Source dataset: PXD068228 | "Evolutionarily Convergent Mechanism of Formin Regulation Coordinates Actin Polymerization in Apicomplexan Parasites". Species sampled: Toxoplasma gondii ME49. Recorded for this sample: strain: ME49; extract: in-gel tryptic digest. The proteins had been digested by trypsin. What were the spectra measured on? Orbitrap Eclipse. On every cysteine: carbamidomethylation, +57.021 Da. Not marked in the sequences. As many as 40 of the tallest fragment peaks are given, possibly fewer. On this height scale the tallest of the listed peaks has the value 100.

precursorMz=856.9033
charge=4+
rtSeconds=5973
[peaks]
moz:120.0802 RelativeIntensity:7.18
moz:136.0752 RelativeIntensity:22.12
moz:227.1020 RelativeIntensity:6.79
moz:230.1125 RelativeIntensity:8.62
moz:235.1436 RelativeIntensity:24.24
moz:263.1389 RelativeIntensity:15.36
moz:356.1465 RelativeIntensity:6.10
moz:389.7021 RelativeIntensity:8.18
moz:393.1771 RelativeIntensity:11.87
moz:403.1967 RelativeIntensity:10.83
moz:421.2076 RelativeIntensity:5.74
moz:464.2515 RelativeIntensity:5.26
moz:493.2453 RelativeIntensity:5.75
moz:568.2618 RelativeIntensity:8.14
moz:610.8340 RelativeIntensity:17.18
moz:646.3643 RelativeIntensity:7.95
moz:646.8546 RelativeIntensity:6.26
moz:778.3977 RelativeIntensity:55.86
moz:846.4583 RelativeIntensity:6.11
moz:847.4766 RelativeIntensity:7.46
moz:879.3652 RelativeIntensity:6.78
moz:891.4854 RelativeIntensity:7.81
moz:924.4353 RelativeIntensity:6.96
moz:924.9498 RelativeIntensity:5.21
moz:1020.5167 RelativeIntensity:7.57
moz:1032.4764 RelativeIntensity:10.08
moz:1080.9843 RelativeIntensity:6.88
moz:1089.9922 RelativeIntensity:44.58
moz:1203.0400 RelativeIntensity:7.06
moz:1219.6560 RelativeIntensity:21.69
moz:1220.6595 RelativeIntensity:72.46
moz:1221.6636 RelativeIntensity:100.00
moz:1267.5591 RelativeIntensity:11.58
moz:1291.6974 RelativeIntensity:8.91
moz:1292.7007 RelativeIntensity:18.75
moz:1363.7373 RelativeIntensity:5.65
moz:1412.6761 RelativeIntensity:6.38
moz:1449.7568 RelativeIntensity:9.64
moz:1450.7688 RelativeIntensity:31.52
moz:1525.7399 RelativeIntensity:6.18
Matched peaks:
120.0802  imm F
136.0752  imm Y
356.1465  internal PEE
389.7021  y6^2
421.2076  internal FTAT
568.2618  y4
778.3977  y6
879.3652  b7
891.4854  y7
924.4353  b16^2
1020.5167  y8
1032.4764  b18^2
1080.9843  b19-H2O^2
1089.9922  b19^2
1203.0400  b21^2
1267.5591  b22^2
1525.7399  b13
Rank 1: DMDRDVFFTATLLHGQTDDPEEIPLYEEK
Est. probability: 90%
Other possibilities: none in contention
Modified residues: none | Chemical formula: C151H226N36O53S | Precursor error: +0.7 ppm | Bond coverage: 9 of 28 | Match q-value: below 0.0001 | Protein match: PH domain-containing protein (TGME49_202120, S8GEJ5) | Species: Toxoplasma gondii | Measured neutral mass: 3423.584 Da